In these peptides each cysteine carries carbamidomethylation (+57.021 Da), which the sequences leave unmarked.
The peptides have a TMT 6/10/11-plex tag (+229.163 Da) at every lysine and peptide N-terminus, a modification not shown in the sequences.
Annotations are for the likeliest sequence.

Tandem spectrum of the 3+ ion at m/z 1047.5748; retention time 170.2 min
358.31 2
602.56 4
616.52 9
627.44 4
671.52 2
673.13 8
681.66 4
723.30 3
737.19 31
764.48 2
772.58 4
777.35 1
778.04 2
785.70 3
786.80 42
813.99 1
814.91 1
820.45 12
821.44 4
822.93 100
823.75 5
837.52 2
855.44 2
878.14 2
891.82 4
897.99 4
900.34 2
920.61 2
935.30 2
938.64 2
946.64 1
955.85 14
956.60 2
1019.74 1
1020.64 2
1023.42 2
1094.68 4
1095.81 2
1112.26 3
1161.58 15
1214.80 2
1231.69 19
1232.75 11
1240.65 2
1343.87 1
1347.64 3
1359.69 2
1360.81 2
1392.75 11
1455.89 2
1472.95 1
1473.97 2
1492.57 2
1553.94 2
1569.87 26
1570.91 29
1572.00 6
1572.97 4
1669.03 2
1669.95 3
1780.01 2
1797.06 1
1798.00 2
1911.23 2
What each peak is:
| m/z | ion |
|---|---|
| 723.30 | y(6)+ |
| 820.45 | y(7)+ +P |
| 1231.69 | y(11)+ |
| 1569.87 | y(14)+ +PLQ |
| 785.70 | y(14)++ |
| 358.31 | b(1)+ +Q |
| 627.44 | b(4)+ +PAT |
| 837.52 | b(6)+ +PL |
| 938.64 | b(7)+ +T |
| 1094.68 | b(9)+ +VG |
| 673.13 | b(11)++ +HL |
| 1572.00 | b(13)+ +QV |
| 786.80 | b(13)++ |
| 891.82 | b(15)++ +PL |
| 1161.58 | b(20)++ |
| 1347.64 | b(23)++ +PQF |
| 1553.94 | b(13)-H2O+ |
| 616.52 | b(10)++ or y(11)++ |
| 737.19 | y(13)++ or b(12)++ |
| 955.85 | b(16)++ or y(17)++ |
| 821.44 | y(7)+ 13C |
| 1095.81 | b(9)+ 13C |
| 1232.75 | y(11)+ 13C |
| 1570.91 | y(14)+ 13C |
| 1572.97 | b(13)+ 13C |
Sequence: QPATPLTVGHLQVPLQPSQVPQFSEGR
P(correct): 99%
Lower-ranked matches: -
Calculated mass: 3139.6981 Da
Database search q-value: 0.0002
Observed mass: 3139.703 Da

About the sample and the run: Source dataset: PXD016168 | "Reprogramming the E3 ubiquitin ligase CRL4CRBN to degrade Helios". Species: Homo sapiens. Recorded for this sample: run type: fraction series; strain: Jurkat; material: cells; health: T-cell acute lymphoblastic leukemia cell line; time: 4 hours; tmt channels: vehicle (DMSO) x3, ALV1 1 µM, ALV2 1 µM; fraction: 18. The enzyme used for digestion was trypsin. The instrument was Orbitrap Fusion Lumos, and the fragmentation method was CID. Fragments were measured at unit resolution, so match them within 0.5 m/z.